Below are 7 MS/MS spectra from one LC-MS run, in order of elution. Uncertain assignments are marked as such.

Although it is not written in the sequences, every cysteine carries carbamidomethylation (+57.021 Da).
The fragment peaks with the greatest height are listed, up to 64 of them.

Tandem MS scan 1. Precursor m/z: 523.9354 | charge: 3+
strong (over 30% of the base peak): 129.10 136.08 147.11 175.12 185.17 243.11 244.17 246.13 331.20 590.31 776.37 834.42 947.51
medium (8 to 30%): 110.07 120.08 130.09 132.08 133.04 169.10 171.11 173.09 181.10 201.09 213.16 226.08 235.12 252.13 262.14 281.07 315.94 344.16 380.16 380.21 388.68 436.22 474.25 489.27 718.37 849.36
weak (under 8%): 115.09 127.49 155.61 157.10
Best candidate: NQTPAPTAAQTSAPSK
P(correct): 90%
Modified residues: none
Matched intensity: 35%
Stretches of unproven order: N1-Q2, P4-A9, S12-A13, P14-S15
Annotated peaks: 147.11 y1+, 331.20 y3+, 489.27 y5+, 590.31 y6+, 718.37 y7+, 243.11 b2+, 344.16 b3+, 129.10 y1-H2O+, 130.09 y1-NH3+, 157.10 y3-H2O++, 226.08 b2-NH3+

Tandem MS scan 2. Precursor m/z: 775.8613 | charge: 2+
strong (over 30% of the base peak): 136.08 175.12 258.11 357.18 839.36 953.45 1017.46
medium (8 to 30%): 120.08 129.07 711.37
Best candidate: AGEVINQPMM[Oxidation]M[Oxidation]AAR
P(correct): 30%
Also possible: AGEVINQPM[Oxidation]MM[Oxidation]AAR 30%; AGEVINQPM[Oxidation]M[Oxidation]MAAR 30%
Too few site-determining ions to place the modification firmly.
Annotated peaks (first sequence): 175.12 y1+, 839.36 y7+, 129.07 b2+, 258.11 b3+, 357.18 b4+, 1017.46 y9-CH4SO+

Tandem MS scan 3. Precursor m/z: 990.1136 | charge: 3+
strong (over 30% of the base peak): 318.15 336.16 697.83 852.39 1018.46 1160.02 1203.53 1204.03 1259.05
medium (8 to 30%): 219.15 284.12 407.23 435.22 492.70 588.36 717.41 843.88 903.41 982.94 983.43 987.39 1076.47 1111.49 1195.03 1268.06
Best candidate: STFVQSPADACTPPDTSSASEDEGSLRR
P(correct): 90%
Modified residues: only the fixed ones
Matched intensity: 86%
Stretches of unproven order: S1-F3, A8-D9, C11-T12, P13-D15, T16-D22, G24-R28
Annotated peaks: 588.36 y5+, 717.41 y6+, 697.83 y13++, 852.39 y16++, 982.94 y18++, 1018.46 y19++, 1111.49 y21++, 1160.02 y22++, 1203.53 y23++, 336.16 b3+, 435.22 b4+, 843.88 y16-NH3++, 1195.03 y23-NH3++, 1259.05 y24-NH3++, 318.15 b3-H2O+, 407.23 a4+, 284.12 PAD internal, 1204.03 y23++ M+1

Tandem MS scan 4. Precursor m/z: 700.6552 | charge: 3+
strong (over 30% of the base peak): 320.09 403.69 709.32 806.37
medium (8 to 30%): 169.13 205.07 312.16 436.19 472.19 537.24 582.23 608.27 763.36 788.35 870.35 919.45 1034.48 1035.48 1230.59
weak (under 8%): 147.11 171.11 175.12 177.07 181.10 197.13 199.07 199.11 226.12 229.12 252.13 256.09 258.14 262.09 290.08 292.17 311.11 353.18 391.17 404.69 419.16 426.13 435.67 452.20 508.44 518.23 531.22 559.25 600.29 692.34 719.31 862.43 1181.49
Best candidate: M[Oxidation]GDVYKCPVDLPTATCEK
P(correct): 99%
Modified residues: oxidation on M1
Matched intensity: 86%
Stretches of unproven order: M1-G2, K6-C7, P8-V9, C16-E17
Annotated peaks: 147.11 y1+, 436.19 y3+, 537.24 y4+, 608.27 y5+, 709.32 y6+, 806.37 y7+, 403.69 y7++, 919.45 y8+, 1034.48 y9+, 1230.59 y11+, 205.07 b2+, 320.09 b3+, 419.16 b4+, 582.23 b5+, 870.35 b7+, 435.67 b7++, 1181.49 b10+, 258.14 y2-H2O+, 788.35 y7-H2O+, 256.09 b3-CH4SO+, 518.23 b5-CH4SO+, 177.07 a2+, 391.17 a4+, 169.13 PV-CO internal, 171.11 PT-CO internal, 181.10 PT-H2O internal, 197.13 PV internal, 199.11 PT internal, 229.12 DL internal, 262.09 TC internal, 290.08 CE internal, 292.17 YK internal, 312.16 PVD internal, 452.20 YKC internal, 472.19 CPVD internal, 531.22 PTATC internal, 1035.48 y9+ M+1

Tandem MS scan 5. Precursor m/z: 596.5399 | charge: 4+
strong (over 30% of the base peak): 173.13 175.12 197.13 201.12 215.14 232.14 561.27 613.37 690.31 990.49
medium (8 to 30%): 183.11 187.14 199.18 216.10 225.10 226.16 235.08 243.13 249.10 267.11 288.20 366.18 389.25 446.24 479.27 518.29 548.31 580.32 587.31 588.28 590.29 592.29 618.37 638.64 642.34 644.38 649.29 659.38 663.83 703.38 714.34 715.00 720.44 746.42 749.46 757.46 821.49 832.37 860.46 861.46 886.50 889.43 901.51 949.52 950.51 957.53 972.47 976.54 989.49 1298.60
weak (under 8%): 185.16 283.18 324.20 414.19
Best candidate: EIVEHLLDHGAEVNHEDVDGR
P(correct): 90%
Modified residues: none
Matched intensity: 33%
Stretches of unproven order: E1-I2, V3-H9, G10-N14, V18-D19
Annotated peaks: 175.12 y1+, 232.14 y2+, 446.24 y4+, 561.27 y5+, 690.31 y6+, 414.19 y7++, 649.29 y12++, 714.34 y19+++, 243.13 b2+, 324.20 b3-H2O+, 590.29 b5-H2O+, 703.38 b6-H2O+, 215.14 a2+, 592.29 precursor-NH3++++, 366.18 VEH internal, 479.27 IVEH internal

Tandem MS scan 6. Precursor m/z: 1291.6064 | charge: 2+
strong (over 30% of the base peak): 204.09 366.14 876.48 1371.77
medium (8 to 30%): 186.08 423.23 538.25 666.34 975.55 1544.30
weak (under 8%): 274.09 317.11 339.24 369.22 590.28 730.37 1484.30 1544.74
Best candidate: STSNDLGCTCDPWIVPIKDFEK
P(correct): 90%
Modified residues: only the fixed ones
Matched intensity: 46%
Stretches of unproven order: S1-D11, P12-I14, P16-I17, F20-K22
Annotated peaks: 423.23 y3+, 538.25 y4+, 666.34 y5+, 876.48 y7+, 975.55 y8+, 1371.77 y11+, 317.11 SND internal

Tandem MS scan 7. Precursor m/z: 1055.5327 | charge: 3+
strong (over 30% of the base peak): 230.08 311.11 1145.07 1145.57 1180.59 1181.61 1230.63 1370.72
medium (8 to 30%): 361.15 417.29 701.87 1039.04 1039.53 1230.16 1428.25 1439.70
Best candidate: YM[Oxidation]NPAIVAPDAFDIIDLSAGGQLTTDQRR
P(correct): 60%
Annotated peaks: 701.87 y13++, 1039.04 y19++, 1145.07 y21++, 1180.59 y22++, 1370.72 y26++, 311.11 b2+, 361.15 b3-CH4SO+, 1145.57 y21++ M+1

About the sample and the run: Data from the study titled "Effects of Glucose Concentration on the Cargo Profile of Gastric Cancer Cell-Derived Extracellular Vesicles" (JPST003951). Sample organism: Mus musculus. Conditions of this sample: strain: GAN-KP gastric cancer cells; material: extracellular vesicles from conditioned medium. The digestion used trypsin. The experiment used Q Exactive as its mass spectrometer.